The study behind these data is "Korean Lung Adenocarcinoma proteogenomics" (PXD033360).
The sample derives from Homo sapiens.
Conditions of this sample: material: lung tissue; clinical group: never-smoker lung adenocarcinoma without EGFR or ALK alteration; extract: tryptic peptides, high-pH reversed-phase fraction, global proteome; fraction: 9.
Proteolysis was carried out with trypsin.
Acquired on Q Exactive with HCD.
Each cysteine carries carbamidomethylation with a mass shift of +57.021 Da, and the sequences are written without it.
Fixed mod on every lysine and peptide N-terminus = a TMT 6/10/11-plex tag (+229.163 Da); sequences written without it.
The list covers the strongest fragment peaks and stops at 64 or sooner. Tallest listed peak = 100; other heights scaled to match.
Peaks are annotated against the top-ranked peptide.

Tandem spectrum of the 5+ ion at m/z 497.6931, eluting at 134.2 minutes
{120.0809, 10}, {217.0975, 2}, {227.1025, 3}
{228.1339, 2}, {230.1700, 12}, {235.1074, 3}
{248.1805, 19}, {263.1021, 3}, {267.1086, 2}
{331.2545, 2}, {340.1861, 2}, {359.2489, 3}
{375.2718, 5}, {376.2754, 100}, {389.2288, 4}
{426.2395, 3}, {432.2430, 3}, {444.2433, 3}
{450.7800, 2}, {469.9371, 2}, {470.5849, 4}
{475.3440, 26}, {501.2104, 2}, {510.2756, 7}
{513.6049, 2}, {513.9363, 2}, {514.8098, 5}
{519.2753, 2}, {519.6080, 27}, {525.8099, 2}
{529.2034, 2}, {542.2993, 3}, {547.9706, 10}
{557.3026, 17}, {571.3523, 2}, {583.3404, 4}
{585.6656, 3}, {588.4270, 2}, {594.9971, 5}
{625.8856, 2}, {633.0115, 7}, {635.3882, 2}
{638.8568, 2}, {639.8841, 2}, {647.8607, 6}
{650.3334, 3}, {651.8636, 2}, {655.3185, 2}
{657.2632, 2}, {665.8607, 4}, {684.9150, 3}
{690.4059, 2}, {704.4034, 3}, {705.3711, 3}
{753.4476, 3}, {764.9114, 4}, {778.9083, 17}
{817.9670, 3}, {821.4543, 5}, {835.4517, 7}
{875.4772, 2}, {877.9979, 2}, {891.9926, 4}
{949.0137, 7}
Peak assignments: 376.28: y1, 475.34: y2, 588.43: y3, 665.86: b7²⁺, 444.24: b7³⁺, 778.91: b9²⁺, 519.61: b9³⁺, 835.45: b10²⁺, 557.30: b10³⁺, 891.99: b11²⁺, 595.00: b11³⁺, 949.01: b12²⁺, 633.01: b12³⁺, 359.25: y1-NH3, 227.10: internal PE, 228.13: internal LN, 267.11: internal EH, 340.19: internal PEI, 120.08: immonium F, 230.17: cleaved tag
Leading candidate: FDEHQSKPEILNLVK
Probability correct: 0.95
Modifications: only the fixed ones; Elemental formula: C105[13C]12H189N24[15N]3O31; Calculated monoisotopic mass: 2483.4356 Da; Intensity explained: 64%; Cleavages seen: 7 of 14; Source protein: Collagen alpha-3(VI) chain (COL6A3, P12111); Neutral mass: 2483.429 Da; Order not shown by the fragments: F1-K7, P8-E9